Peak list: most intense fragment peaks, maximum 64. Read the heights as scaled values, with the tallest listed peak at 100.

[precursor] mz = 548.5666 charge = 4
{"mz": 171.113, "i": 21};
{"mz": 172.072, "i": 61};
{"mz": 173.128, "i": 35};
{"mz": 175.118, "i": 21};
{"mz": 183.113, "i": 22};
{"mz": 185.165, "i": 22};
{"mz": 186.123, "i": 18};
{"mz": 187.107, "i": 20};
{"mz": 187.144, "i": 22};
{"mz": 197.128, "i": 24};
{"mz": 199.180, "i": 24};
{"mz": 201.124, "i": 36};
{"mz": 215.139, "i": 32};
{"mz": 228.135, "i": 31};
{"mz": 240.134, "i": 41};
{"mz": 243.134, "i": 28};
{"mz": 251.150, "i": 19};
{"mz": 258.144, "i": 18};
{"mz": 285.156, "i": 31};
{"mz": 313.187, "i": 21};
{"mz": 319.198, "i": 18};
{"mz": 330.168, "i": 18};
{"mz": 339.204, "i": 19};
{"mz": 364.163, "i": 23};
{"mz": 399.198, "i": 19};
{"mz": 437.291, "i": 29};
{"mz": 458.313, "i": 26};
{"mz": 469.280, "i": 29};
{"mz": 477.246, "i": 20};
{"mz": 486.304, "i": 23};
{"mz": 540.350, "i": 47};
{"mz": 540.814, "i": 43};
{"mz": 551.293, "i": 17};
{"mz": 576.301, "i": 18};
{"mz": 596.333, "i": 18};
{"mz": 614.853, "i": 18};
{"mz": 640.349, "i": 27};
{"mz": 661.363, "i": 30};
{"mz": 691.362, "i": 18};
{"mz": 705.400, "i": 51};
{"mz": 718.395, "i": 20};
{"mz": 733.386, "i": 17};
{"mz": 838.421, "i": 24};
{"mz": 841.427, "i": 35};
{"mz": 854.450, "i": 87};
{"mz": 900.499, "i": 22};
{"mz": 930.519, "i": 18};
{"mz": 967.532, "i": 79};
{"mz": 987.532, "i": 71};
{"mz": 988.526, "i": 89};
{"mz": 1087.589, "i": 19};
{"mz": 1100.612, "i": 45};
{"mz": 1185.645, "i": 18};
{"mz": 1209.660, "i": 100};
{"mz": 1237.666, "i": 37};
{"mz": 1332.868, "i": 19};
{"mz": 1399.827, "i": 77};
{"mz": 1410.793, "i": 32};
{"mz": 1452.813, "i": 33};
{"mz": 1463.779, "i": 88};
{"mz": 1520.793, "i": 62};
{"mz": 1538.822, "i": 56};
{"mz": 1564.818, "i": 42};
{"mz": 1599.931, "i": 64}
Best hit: VKAQLIESLEILH(cam)NAGVTAK
ID confidence: 0.35
Could also be: none in contention
Measured neutral mass: 2190.237 Da
Explained peaks: 1209.66 -> y11+; 854.45 -> y8+; 967.53 -> y9+; 1538.82 -> y14+; 705.40 -> y13++; 540.35 -> b5+; 540.81 -> y10++; 240.13 -> GVT-H2O internal; 201.12 -> y2-NH3+; 228.14 -> AGV internal; 313.19 -> AQL internal; 330.17 -> IES internal; 258.14 -> GVT internal; 596.33 -> y11-H2O++; 319.20 -> y3+

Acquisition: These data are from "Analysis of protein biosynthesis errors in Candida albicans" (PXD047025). Species of origin: Candida albicans. Sample conditions: strain: T0; genotype: wild type; material: cells; medium: YPD; time: exponential phase (OD 1.0-1.5). For digestion, trypsin was used. Spectra were acquired on Q Exactive.